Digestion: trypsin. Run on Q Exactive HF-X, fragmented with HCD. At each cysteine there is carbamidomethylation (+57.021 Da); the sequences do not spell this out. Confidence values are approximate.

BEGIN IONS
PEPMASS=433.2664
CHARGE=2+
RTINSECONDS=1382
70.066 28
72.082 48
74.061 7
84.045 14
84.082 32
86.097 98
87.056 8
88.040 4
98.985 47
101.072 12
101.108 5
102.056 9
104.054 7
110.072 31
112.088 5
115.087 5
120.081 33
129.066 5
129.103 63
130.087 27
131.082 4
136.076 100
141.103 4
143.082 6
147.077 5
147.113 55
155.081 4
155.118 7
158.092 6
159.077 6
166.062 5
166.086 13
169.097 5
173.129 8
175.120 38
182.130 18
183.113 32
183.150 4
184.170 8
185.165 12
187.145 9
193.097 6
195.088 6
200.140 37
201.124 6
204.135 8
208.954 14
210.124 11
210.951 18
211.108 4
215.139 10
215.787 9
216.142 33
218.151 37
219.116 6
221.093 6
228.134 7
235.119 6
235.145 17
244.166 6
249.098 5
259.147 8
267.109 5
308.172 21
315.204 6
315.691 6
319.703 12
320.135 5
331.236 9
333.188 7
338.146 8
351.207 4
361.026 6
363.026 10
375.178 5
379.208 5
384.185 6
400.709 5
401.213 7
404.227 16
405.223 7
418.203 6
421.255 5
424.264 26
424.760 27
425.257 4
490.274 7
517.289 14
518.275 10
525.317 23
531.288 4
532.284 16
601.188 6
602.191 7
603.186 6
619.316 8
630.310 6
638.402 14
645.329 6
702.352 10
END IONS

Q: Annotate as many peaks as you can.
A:
mz,ion
147.113,y1 +K
218.151,y2 +A
331.236,y3 +I
525.317,y5 +GH
638.402,y6 +I
319.703,y6++
228.134,b2 +QV
129.103,y1-H2O
130.087,y1-NH3
201.124,y2-NH3
210.124,b2-H2O
211.108,b2-NH3
517.289,b5-H2O
518.275,b5-NH3
259.147,b5-H2O++
315.691,b6-H2O++
351.207,b7-H2O++
101.072,a1
200.140,a2
424.264,parent-H2O++
308.172,IGH internal
379.208,GHIA internal
421.255,IGHI internal
72.082,imm V
84.045,imm Q-NH3
84.082,imm K-NH3
86.097,imm L/I
101.108,imm K
110.072,imm H

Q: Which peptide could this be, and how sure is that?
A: {"QVIGHIAK": 0.95}

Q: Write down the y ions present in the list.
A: y1, y2, y3, y5 and y6.

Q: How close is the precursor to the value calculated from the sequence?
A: Calculated m/z 433.2663 implies an error of +0.1 ppm.

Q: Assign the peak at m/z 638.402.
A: Ion: y6. m/z: 638.402. Corresponds to the last 6 residues (IGHIAK), charge 1+.

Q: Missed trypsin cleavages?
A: None present.